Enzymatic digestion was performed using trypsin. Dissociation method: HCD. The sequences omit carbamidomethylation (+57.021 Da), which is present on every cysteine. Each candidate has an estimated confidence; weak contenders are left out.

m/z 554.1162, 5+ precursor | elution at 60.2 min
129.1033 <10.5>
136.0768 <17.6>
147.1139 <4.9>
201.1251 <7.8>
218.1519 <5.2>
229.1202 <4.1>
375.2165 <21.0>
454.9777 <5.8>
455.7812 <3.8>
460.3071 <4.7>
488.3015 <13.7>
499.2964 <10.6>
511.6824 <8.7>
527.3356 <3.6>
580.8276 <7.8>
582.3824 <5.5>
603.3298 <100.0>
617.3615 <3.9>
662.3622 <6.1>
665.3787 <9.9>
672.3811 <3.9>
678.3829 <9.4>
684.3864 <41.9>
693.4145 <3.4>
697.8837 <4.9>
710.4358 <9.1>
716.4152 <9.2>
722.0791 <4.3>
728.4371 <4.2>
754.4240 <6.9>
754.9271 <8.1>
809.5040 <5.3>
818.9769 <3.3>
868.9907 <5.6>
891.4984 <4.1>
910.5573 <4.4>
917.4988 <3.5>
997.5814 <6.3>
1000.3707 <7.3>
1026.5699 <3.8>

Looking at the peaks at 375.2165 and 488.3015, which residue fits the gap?
The step is 113.0850; leucine or isoleucine (L/I) has residue mass 113.0841 and matches it.

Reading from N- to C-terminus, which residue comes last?
Lysine, i.e. K.

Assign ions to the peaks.
y_1 +K (147.1139), y_2 +A (218.1519), y_5 +HKV (582.3824), y_6 +Q (710.4358), y_7 +V (809.5040), y_8 +T (910.5573), y_8^2+ (455.7812), y_9 +S (997.5814), y_9^2+ (499.2964), y_10^2+ +Y (580.8276), y_11^2+ +Y (662.3622), y_12^2+ +A (697.8837), y_13^2+ +L (754.4240), y_15^2+ +TK (868.9907), y_16^3+ +L (617.3615), y_18^3+ +GS (665.3787), y_19^3+ +G (684.3864), y_20^3+ +I (722.0791), b_3 +RFA (375.2165), b_4 +I (488.3015), b_5 +D (603.3298), b_6 +I (716.4152), b_9 +GGS (917.4988), y_1-H2O (129.1033), y_2-NH3 (201.1251), y_6-NH3 (693.4145), a_4 (460.3071), internal-ID (229.1202), imm Y (136.0768), y_13^2+ 13C (754.9271)

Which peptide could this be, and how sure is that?
RFAIDIGGSLTKLAYYSTVQHKVAK (prob. 99%)

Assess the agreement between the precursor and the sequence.
Taking 554.1118 as the calculated m/z, the error equals +7.9 ppm.

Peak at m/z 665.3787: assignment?
That peak, m/z 665.3787, is y_18^3+: the last 18 residues (GSLTKLAYYSTVQHKVAK), charge 3+.